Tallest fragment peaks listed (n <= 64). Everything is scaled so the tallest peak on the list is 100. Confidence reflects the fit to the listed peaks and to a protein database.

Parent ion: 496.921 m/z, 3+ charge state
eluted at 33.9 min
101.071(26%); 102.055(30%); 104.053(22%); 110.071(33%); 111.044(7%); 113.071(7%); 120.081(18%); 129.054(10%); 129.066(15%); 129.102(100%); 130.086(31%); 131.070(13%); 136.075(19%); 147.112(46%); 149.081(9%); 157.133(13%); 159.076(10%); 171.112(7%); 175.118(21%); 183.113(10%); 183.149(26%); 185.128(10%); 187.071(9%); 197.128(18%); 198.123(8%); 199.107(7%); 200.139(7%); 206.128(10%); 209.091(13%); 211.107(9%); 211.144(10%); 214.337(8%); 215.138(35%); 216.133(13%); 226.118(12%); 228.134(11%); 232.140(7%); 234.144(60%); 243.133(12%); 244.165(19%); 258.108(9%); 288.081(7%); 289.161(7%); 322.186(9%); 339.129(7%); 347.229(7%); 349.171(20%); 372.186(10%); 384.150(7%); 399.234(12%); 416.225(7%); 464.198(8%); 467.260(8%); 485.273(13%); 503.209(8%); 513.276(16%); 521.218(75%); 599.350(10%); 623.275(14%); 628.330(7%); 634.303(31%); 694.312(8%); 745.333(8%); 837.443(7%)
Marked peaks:
* 129.102 = y_1-H2O+
* 521.218 = y_5+
* 234.144 = y_2+
* 147.112 = y_1+
* 634.303 = y_6+
* 130.086 = y_1-NH3+
* 102.055 = imm(E)
* 101.071 = imm(Q)
* 349.171 = y_3+
* 216.133 = y_2-H2O+
* 485.273 = b_4+
* 228.134 = b_2+
* 372.186 = int. NKE
* 211.107 = b_2-NH3+
* 464.198 = y_4+
* 745.333 = y_7-NH3+
* 467.260 = b_4-H2O+
* 503.209 = y_5-H2O+
* 200.139 = a_2+
* 288.081 = int. GDD
* 837.443 = b_7-H2O+
Peptide matches:
1. LNKELEQIGDDSK (prob. 0.99)
PTMs: none
Theoretical neutral mass: 1487.7468 Da
Cleavages seen: 8 of 12
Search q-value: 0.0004
Protein match: Cingulin (Cgn, P59242)
Neutral mass: 1487.741 Da
Order not fixed by the main ion series: L1-N2, K3-E4, L5-Q7

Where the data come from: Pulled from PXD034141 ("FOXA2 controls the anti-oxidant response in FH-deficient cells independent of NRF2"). The analysed material came from Mus musculus. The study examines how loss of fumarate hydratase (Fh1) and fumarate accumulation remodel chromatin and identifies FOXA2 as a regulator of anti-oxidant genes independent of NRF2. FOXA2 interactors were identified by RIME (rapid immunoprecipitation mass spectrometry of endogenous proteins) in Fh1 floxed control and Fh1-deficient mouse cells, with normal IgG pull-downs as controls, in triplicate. Recorded for this sample: strain: Fh1fl/fl cell line; material: cells; genotype: wild type (Fh1 floxed); time: 48 hours culture; extract: RIME immunoprecipitation, on-bead tryptic digest. Enzyme used for proteolysis: trypsin. Instrument: Q Exactive HF (fragmentation by HCD).